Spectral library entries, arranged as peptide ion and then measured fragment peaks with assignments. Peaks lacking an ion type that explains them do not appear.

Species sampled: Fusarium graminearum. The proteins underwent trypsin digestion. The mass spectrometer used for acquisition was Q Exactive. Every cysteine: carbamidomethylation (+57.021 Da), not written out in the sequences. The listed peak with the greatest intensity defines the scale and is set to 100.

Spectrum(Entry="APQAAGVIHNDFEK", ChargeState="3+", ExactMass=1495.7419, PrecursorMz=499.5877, msms={1129.566: (16, "y10"), 1058.533: (31, "y9"), 902.439: (58, "y7"), 789.355: (100, "y6"), 656.324: (44, "y12-NH3(2+)"), 655.828: (22, "y12-H2O(2+)"), 652.295: (69, "y5"), 600.805: (30, "y11(2+)"), 565.288: (31, "y10(2+)"), 538.252: (18, "y4"), 529.770: (31, "y9(2+)"), 524.283: (27, "internal PQAAGV"), 514.204: (13, "internal HNDF"), 475.909: (36, "y13(3+)"), 451.723: (18, "y7(2+)"), 423.225: (33, "y3"), 395.181: (40, "y6(2+)"), 377.147: (13, "internal NDF"), 368.191: (18, "b4"), 367.138: (18, "internal HND"), 299.172: (19, "internal AAGV"), 297.156: (40, "b3"), 276.155: (20, "y2"), 258.146: (18, "y2-H2O"), 251.150: (14, "internal IH"), 228.135: (17, "internal AGV"), 226.119: (76, "internal PQ"), 200.103: (38, "internal QA"), 198.124: (24, "internal PQ-CO"), 172.108: (22, "internal QA-CO"), 169.098: (36, "b2"), 147.113: (79, "y1"), 141.103: (91, "a2"), 130.087: (69, "y1-NH3"), 129.103: (85, "y1-H2O"), 120.081: (33, "immonium F"), 110.072: (95, "immonium H")})
Est. probability: 99%

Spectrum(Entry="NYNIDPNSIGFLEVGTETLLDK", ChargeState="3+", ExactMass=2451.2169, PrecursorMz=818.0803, msms={1421.766: (27, "y13"), 1235.571: (9, "b11"), 1217.650: (12, "y11"), 1104.579: (44, "y10"), 1088.502: (19, "b10"), 1071.477: (12, "b10-NH3"), 975.535: (38, "y9"), 918.397: (16, "b8"), 876.470: (100, "y8"), 859.443: (9, "y8-NH3"), 858.453: (15, "y8-H2O"), 718.403: (11, "y6"), 620.270: (18, "b5"), 589.354: (18, "y5"), 505.241: (12, "b4"), 488.308: (16, "y4"), 477.247: (5, "a4"), 392.158: (34, "b3"), 389.164: (6, "internal GTET"), 375.224: (20, "y3"), 375.130: (6, "b3-NH3"), 318.181: (9, "internal IGF"), 299.135: (12, "internal PNS"), 281.124: (9, "internal PNS-H2O"), 278.113: (42, "b2"), 262.140: (17, "y2"), 261.160: (8, "internal FL"), 261.086: (10, "b2-NH3"), 250.119: (35, "a2"), 243.133: (12, "internal LE"), 233.164: (5, "internal FL-CO"), 228.135: (7, "internal NI"), 215.140: (11, "internal TL"), 212.104: (5, "internal PN"), 205.097: (5, "internal GF"), 201.124: (9, "internal SI")})
Est. probability: 99%

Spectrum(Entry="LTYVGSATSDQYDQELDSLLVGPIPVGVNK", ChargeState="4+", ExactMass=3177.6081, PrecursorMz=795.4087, msms={1529.689: (2, "b14"), 1286.596: (3, "b12"), 1123.526: (6, "b11"), 1105.514: (3, "b11-H2O"), 1092.690: (6, "y11"), 995.469: (3, "b10"), 979.597: (23, "y10"), 880.529: (54, "y9"), 823.506: (40, "y8"), 793.413: (3, "b8"), 775.401: (4, "b8-H2O"), 726.448: (3, "y7"), 692.361: (4, "b7"), 674.352: (5, "b7-H2O"), 613.368: (100, "y6"), 603.315: (4, "b6-H2O"), 596.342: (5, "y6-NH3"), 563.354: (3, "internal PIPVGV"), 516.312: (3, "y5"), 486.223: (3, "internal DQEL"), 477.273: (6, "b4"), 467.262: (4, "internal PVGVN"), 449.279: (4, "a4"), 429.236: (3, "internal LDSL"), 417.249: (13, "y4"), 412.260: (4, "y8(2+)"), 407.157: (2, "internal DQY"), 378.203: (7, "b3"), 373.137: (3, "internal DQE"), 364.187: (2, "internal TYV"), 360.191: (16, "b3-H2O"), 353.219: (7, "internal PVGV"), 331.125: (3, "internal SDQ"), 316.151: (4, "internal LDS"), 307.188: (6, "y6(2+)"), 298.141: (7, "internal LDS-H2O"), 268.166: (3, "internal GPI"), 261.156: (8, "y2"), 258.109: (4, "internal QE"), 254.150: (7, "internal VGP"), 244.093: (7, "internal DQ"), 229.119: (2, "internal LD")})
Est. probability: 99%